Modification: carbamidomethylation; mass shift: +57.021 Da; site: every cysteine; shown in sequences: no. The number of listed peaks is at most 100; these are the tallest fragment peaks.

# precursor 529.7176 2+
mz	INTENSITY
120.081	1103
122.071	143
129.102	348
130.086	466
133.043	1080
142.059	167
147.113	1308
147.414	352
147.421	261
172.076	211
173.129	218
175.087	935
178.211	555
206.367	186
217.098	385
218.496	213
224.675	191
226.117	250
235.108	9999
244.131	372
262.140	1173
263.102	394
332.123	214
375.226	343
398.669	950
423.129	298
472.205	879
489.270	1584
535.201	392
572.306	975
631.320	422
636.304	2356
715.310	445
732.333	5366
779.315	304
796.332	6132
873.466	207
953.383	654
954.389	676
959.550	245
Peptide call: DFCM[Oxidation]NLDK
Chance of being right: 0.99
Modifications: oxidation on M4 | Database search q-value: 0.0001 | Order not shown by the fragments: none
Assigned peaks: 235.108 is a2 | 796.332 is y6 | 732.333 is y6-CH4SO | 636.304 is y5 | 489.270 is y4 | 147.113 is y1 | 262.140 is y2 | 120.081 is immonium F | 133.043 is immonium C(cam) | 572.306 is y5-CH4SO | 398.669 is y6^2 | 472.205 is y7^2 | 130.086 is y1-NH3 | 263.102 is b2 | 535.201 is internal CM[Oxidation]NL | 244.131 is y2-H2O | 129.102 is y1-H2O | 375.226 is y3 | 779.315 is y6-NH3 | 423.129 is b3

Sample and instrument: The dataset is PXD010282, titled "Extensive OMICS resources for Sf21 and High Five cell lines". Species in the dataset: Spodoptera frugiperda and Trichoplusia ni. Experimental condition: strain: High Five; material: cells; extract: tryptic peptides, high pH reversed-phase prefractionated; method: MaxQuant Andromeda peak list, HCD FTMS. Protein cleavage by trypsin. Note that fragments of known charge are reported as if singly charged.